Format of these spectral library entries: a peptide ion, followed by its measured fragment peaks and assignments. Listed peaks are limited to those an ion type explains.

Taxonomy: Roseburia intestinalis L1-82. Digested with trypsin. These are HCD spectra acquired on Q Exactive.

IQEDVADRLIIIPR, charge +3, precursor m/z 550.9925
-----
(175.1188,268) (y1)
(225.1231,151) (b2-NH3)
(242.1497,239) (b2)
(255.1451,192) (y2-NH3)
(272.1715,186) (y2)
(385.2566,88) (y3)
(440.8082,281) (y7++)
(498.3427,123) (y4)
(533.8402,222) (y9++)
(583.3748,480) (y10++)
(640.8867,327) (y11++)
(696.4047,118) (y12-H2O++)
(705.4089,999) (y12++)
(760.4356,105) (y13-H2O++)
(760.9263,486) (y13-NH3++)
(769.4377,495) (y13++)
(1049.6497,68) (y9-NH3)
-----
Assignment confidence: 99%

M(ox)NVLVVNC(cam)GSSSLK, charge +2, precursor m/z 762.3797
-----
(129.1022,140) (y1-H2O)
(130.0862,47) (y1-NH3)
(147.1126,64) (y1)
(185.1647,26) (internal VL-CO)
(186.1234,41) (internal NV-CO)
(198.0871,130) (b2-CH4SO)
(213.1594,46) (internal VL)
(214.1182,29) (internal NV)
(244.0745,26) (b2-H2O)
(245.0585,98) (b2-NH3)
(260.1966,35) (y2)
(262.0853,758) (b2)
(275.0804,21) (internal NC(cam))
(297.1552,185) (b3-CH4SO)
(333.1587,137) (a3)
(343.1434,37) (b3-H2O)
(344.1271,80) (b3-NH3)
(347.2278,40) (y3)
(361.1534,999) (b3)
(410.2382,41) (b4-CH4SO)
(426.2691,19) (internal NVLV)
(434.2607,70) (y4)
(446.2428,31) (a4)
(457.2115,54) (b4-NH3)
(474.2380,164) (b4)
(521.2932,23) (y5)
(545.3118,24) (a5)
(556.2806,37) (b5-NH3)
(573.3064,47) (b5)
(578.3137,88) (y6)
(738.3445,107) (y7)
(835.3605,34) (y8-NH3)
(852.3869,243) (y8)
(951.4555,405) (y9)
(1050.5243,362) (y10)
(1146.5841,19) (y11-NH3)
(1163.6080,432) (y11)
(1262.6781,71) (y12)
-----
Assignment confidence: 99%